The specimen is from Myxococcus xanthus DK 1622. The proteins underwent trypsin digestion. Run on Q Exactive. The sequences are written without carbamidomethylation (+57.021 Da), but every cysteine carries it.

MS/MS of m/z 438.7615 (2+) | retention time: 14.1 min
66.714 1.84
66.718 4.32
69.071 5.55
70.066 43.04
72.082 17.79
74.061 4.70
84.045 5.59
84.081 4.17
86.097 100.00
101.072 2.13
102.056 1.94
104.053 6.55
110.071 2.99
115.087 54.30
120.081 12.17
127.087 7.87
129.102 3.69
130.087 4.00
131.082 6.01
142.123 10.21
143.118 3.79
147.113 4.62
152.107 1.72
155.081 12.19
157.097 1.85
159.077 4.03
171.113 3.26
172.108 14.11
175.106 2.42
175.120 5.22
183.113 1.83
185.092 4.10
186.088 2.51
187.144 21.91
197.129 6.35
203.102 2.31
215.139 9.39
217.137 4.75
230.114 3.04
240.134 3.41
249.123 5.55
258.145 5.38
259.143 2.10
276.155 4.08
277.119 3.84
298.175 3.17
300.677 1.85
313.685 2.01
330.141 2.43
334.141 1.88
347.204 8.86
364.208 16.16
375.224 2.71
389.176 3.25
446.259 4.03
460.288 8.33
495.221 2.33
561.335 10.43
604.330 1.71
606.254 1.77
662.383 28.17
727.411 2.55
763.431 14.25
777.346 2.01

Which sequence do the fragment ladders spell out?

Precursor m/z = 438.7615, charge = 2+, neutral mass = 875.508 Da.

y series, read from the C-terminus, beginning at water plus a proton (19.018):
y1 175.120: +156.102 = R
y3 347.204: +172.084 = a gap consistent with A + T
y4 460.288: +113.084 = L/I
y5 561.335: +101.047 = T
y6 662.383: +101.048 = T
y7 763.431: +101.048 = T
Delta mass, final y ion to intact peptide (MH+): 113.08 = L/I

Partial sequence: LTTTL{172.084}R. Mass does not tell L from I, so L stands for either.

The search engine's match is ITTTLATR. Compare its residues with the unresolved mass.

172.084 = AT (calculated 172.085)
Whole peptide: calculated 875.508 Da, measured 875.508.

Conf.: 99%
Fragment matches: [(74.06, "Imm-T"), (86.10, "Imm-L/I"), (175.12, "y1"), (187.14, "a2"), (197.13, "b2-H2O"), (215.14, "b2"), (259.14, "y2-NH3"), (298.18, "b3-H2O"), (347.20, "y3"), (460.29, "y4"), (561.34, "y5"), (662.38, "y6"), (763.43, "y7")]
Likely also present: MLSHHGNPTGISAAVEK/4 at m/z 437.97, with y1 147.11, y2 276.16, y3 375.22, y4 446.26, y6 604.33, b7 777.35